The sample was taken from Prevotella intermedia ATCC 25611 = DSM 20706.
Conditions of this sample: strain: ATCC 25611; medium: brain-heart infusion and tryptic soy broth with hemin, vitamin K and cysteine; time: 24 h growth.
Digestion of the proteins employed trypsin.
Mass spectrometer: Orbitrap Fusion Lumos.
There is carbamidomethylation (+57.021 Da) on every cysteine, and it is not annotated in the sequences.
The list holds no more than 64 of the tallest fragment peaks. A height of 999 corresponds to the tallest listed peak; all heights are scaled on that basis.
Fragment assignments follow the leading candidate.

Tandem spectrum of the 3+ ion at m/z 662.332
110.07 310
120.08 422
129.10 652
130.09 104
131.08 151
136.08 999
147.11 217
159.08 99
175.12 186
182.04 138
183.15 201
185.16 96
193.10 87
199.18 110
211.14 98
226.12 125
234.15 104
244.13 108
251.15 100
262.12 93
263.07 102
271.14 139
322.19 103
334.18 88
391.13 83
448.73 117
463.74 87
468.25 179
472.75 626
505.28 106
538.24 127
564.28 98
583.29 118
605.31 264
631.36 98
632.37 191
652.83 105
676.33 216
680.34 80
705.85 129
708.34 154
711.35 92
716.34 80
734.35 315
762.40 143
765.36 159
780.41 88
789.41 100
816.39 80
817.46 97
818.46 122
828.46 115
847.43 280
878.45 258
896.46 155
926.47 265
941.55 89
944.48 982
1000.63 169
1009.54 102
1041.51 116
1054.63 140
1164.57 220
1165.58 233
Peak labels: {"y1 +K": 147.11, "y2 +S": 234.15, "y4 +SF": 468.25, "y5 +H": 605.31, "y6 +E": 734.35, "y7 +L": 847.43, "y8 +P": 944.48, "y8++": 472.75, "y10 +GY": 1164.57, "b4": 538.24, "b6 +GL": 708.34, "b8 +IG": 878.45, "b9 +Y": 1041.51, "y1-H2O": 129.10, "y1-NH3": 130.09, "y6-H2O": 716.34, "y8-H2O": 926.47, "y8-H2O++": 463.74, "a6": 680.34, "PL-CO internal": 183.15, "PL internal": 211.14, "DK internal": 244.13, "YGL internal": 334.18, "PLEHS internal": 564.28, "PLEHSF internal": 711.35, "Imm-H": 110.07, "Imm-F": 120.08, "Imm-Y": 136.08, "y10 isotope": 1165.58}
What it could be: {"MDKYGLIGYPLEHSFSK": "near certain, 99%"}
Mods: none; Molecular formula: C92H137N21O26S; Intensity explained: 65%
Another precursor seems to contribute: VKRPNGEDLIIEVQQHIGEDTVR (4+, m/z 662.10): y1 175.12, y6 676.33, y7 789.41, b8 896.46, b9 1009.54